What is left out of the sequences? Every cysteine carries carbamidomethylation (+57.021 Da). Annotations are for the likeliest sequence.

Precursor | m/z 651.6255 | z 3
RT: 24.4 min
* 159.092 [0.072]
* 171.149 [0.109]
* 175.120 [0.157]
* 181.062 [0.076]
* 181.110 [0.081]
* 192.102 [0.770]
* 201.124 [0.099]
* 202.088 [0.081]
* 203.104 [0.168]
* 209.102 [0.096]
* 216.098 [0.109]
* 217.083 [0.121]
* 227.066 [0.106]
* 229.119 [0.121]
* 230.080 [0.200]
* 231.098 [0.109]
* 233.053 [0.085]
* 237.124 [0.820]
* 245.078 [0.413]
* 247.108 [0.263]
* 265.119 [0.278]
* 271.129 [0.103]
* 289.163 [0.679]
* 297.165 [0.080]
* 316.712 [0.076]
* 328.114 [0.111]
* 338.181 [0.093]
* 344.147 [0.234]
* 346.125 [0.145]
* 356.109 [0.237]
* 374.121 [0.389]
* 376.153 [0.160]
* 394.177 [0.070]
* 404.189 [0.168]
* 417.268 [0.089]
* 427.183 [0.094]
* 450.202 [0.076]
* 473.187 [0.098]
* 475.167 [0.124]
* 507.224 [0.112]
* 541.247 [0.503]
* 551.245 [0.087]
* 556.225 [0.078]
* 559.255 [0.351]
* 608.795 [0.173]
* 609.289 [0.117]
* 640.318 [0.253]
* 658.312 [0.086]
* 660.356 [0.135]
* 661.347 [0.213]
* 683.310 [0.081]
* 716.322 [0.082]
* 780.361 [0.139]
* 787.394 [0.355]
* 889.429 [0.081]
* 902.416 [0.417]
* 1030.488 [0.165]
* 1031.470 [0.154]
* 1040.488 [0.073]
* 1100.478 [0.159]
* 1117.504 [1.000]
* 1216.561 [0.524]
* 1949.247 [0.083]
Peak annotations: 175.120 y1 | 289.163 y2 | 404.189 y3 | 541.247 y4 | 271.129 y4++ | 640.318 y5 | 787.394 y6 | 902.416 y7 | 1030.488 y8 | 1117.504 y9 | 559.255 y9++ | 1216.561 y10 | 608.795 y10++ | 780.361 y13++ | 265.119 b2 | 507.224 y8-NH3++ | 1100.478 y9-NH3 | 247.108 b2-H2O | 376.153 b3-H2O | 237.124 a2 | 201.124 internal EV-CO | 203.104 internal TE-CO | 216.098 internal SQ | 217.083 internal ED-CO | 227.066 internal ED-H2O | 229.119 internal EV | 230.080 internal DN | 231.098 internal TE | 245.078 internal ED | 328.114 internal TED-H2O | 344.147 internal DEV | 346.125 internal TED | 356.109 internal EDE-H2O | 374.121 internal EDE | 473.187 internal EDEV | 475.167 internal TEDE
Putative peptide: YTEDEVVSQDFVHDNR, probability 99%
Chemical formula: C83H121N23O32 | Precursor mass error: -0.1 ppm | Matched intensity: 75% | Bond coverage: 12 of 15 | Specificity: one end was not made by the enzyme | Residues whose order the peaks leave open: Y1-T2, D4-V6

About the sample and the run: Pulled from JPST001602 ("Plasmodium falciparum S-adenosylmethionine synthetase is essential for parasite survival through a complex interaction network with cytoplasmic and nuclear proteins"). Sample details: organism: Plasmodium falciparum; strain: NF54; extract: streptavidin pull-down of biotinylated proteins; method: nanoLC-MS/MS Orbitrap Exploris 480 DDA positive mode. The digest was prepared with trypsin. The peptide ions were fragmented by HCD.